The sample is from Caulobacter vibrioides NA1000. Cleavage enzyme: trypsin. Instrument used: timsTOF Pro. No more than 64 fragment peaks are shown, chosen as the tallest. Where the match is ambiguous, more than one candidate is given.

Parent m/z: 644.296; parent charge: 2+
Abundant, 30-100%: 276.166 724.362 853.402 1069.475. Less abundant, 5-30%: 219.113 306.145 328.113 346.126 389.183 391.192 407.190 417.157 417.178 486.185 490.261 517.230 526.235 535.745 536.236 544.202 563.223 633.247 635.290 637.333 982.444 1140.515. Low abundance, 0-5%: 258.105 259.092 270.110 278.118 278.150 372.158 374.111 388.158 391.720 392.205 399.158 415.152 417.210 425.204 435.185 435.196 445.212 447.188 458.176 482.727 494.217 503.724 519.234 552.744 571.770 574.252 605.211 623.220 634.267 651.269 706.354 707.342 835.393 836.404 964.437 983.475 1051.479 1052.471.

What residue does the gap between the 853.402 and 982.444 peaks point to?
Between the peaks lies a gap of 129.042, matching glutamate (E), for which the residue mass is 129.043.

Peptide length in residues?
Residues: 11.

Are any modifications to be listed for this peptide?
None to report.

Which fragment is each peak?
- y2, 276.166
- y3, 391.192
- y4, 490.261
- y5, 637.333
- y6, 724.362
- y7, 853.402
- y8, 982.444
- y9, 1069.475
- y10, 1140.515
- b2, 219.113
- b3, 306.145
- b4, 435.185
- b6, 651.269
- y6-H2O, 706.354
- y6-NH3, 707.342
- y7-H2O, 835.393
- y8-H2O, 964.437
- y8-H2O²⁺, 482.727
- y9-H2O, 1051.479
- y9-H2O²⁺, 526.235
- b4-H2O, 417.178
- b6-H2O, 633.247
- a3, 278.150
- a4, 407.190
- p-H2O²⁺, 635.290
- int EE, 259.092
- int SEE-H2O, 328.113
- int SEE, 346.126

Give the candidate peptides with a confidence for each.
FASEESFVDTR
Confidence: 99%

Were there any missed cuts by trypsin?
Missed sites: 0.

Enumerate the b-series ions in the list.
b2, b3, b4 and b6.

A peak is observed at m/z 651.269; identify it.
The ion at m/z 651.269 is b6, corresponding to the first 6 residues (FASEES), charge 1+.

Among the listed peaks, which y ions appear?
y2, y3, y4, y5, y6, y7, y8, y9 and y10.